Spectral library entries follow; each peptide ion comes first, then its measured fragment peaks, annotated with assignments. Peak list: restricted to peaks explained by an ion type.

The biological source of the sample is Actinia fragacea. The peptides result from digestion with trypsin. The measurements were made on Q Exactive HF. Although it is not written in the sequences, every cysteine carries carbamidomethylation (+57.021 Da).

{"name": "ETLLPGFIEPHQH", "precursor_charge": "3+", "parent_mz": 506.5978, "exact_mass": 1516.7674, "ms2": [[518.244, 999, "y4+"], [155.081, 710, "internal PG"], [302.149, 628, "internal PGF"], [531.259, 500, "y9++"], [326.170, 442, "b3-H2O+"], [156.076, 432, "y1+"], [213.086, 432, "b2-H2O+"], [120.080, 385, "imm F"], [964.458, 379, "y8+"], [235.118, 304, "internal PH"], [363.176, 296, "internal PHQ"], [266.124, 281, "y2-H2O+"], [760.369, 273, "y6+"], [629.276, 263, "y5-H2O+"], [110.071, 259, "imm H"], [421.192, 249, "y3+"], [907.438, 220, "y7+"], [544.274, 215, "internal PGFIE"], [647.286, 206, "y5+"], [267.108, 200, "y2-NH3+"], [284.134, 187, "y2+"], [231.097, 174, "b2+"], [344.180, 168, "b3+"], [415.232, 153, "internal LPGF"], [127.086, 146, "internal PG-CO"], [215.138, 138, "internal TL"], [102.055, 138, "a1+"], [203.102, 131, "a2+"]]}
ID confidence: confident